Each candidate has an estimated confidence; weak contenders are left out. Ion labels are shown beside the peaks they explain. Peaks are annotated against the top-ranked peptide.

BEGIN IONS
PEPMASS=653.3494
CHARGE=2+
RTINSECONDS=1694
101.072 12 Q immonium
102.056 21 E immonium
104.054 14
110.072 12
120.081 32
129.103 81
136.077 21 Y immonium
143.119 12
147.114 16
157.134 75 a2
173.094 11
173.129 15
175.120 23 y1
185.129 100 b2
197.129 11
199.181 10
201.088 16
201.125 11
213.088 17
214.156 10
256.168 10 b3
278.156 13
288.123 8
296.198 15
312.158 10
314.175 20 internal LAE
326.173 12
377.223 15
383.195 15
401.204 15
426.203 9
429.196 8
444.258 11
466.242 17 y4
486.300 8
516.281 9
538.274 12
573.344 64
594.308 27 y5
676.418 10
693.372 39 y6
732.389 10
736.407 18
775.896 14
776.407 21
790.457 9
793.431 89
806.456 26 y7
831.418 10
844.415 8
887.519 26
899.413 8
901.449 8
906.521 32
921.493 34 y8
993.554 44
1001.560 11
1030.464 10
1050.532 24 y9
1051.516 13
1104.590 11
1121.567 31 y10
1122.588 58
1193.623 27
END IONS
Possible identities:
1. ALAEDIVQGYAR (confidence 0.99)
Modified residues: none
Molecular formula: C57H92N16O19
Theoretical neutral mass: 1304.6725 Da
Explained intensity: 34%
Bond coverage: 8 of 11
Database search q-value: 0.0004
From protein: Iron only hydrogenase large subunit, C-terminal domain (SAMN02745219_01256, A0A1M6EN10)
Residues the ladder does not order: A1-L2, G9-A11

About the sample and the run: The sample was prepared from Desulfofundulus sp. TPOSR. Conditions of this sample: strain: TPOSR (DSM 110707); genome: GCF_011393055.1; material: cells; treatment: lactate (20 mM) as electron donor; time: mid-exponential phase. Protease used: trypsin. Fragmentation: HCD; instrument: Orbitrap Exploris 480.